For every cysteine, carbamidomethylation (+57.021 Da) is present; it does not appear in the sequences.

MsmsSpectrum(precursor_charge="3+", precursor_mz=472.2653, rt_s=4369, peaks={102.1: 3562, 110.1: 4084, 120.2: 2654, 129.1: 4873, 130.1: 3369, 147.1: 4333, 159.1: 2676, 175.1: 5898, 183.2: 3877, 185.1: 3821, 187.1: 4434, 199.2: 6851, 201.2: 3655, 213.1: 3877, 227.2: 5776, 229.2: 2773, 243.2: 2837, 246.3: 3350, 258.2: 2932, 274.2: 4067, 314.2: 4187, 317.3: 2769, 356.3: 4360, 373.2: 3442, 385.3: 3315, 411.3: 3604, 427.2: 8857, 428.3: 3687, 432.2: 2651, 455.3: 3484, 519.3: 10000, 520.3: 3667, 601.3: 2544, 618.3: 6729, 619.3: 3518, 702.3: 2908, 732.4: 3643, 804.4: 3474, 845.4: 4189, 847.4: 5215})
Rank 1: IIEAIAGEVSDAVK
Conf.: confident
Elemental formula: C62H107N15O22; Monoisotopic mass: 1413.7715 Da; Error: +1.8 ppm; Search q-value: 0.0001; Precursor neutral mass: 1413.774 Da; Stretches of unproven order: I5-A6, G7-E8
Peaks accounted for:
147.1: y1
246.3: y2
317.3: y3
159.1: y3++
432.2: y4
519.3: y5
618.3: y6
804.4: y8
227.2: b2
356.3: b3
427.2: b4
129.1: y1-H2O
229.2: y2-NH3
601.3: y6-NH3
199.2: a2
520.3: y5 iso1
619.3: y6 iso1

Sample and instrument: The origin of the sample is Salmonella phage SPN3US. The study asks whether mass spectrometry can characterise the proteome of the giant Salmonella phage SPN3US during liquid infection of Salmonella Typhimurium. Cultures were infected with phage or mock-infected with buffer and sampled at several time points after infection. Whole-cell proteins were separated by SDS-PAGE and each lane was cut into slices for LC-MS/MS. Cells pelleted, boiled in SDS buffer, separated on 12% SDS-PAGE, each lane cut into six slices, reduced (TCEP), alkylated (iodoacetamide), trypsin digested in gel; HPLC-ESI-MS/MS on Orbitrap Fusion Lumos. Proteins were subjected to digestion with trypsin. The instrument in this experiment was Orbitrap Fusion Lumos. Low-resolution MS/MS; allow 0.5 m/z on fragment masses.